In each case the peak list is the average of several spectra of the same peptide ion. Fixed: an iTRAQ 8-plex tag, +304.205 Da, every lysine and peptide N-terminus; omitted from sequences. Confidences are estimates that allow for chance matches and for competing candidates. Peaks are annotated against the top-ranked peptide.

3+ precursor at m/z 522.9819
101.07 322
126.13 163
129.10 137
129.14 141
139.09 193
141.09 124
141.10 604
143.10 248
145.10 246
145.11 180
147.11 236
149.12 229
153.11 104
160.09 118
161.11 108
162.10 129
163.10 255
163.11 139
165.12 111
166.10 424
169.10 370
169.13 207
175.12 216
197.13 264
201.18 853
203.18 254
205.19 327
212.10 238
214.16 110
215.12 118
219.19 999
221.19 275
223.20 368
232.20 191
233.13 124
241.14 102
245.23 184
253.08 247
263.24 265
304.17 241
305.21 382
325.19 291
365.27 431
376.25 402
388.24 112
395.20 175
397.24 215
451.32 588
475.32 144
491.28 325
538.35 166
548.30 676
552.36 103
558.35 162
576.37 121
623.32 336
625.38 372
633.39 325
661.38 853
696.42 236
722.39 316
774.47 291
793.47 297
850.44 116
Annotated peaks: y1 +K (451.32) | y2 +S (538.35) | y3 +S (625.38) | y4 +A (696.42) | y5 +P (793.47) | y5++ (397.24) | b1 +A (376.25) | b2 +D (491.28) | b3 +G (548.30) | b4 +L (661.38) | b5 +L (774.47) | y5-H2O++ (388.24) | a4 (633.39) | intact tag (305.21)
Peptide call: ADGLLPASSK (99%)
Modified residues: only the fixed ones | Molecular formula: C55[13C]14H119N17[15N]2O21 | Matched intensity: 30% | Backbone bonds with an ion: 9 of 9 | Protein: Glutamate-pyruvate aminotransferase AlaC (alaC, P77434) | Location: 396-405

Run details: Source species: Escherichia coli. Fragmentation method: HCD.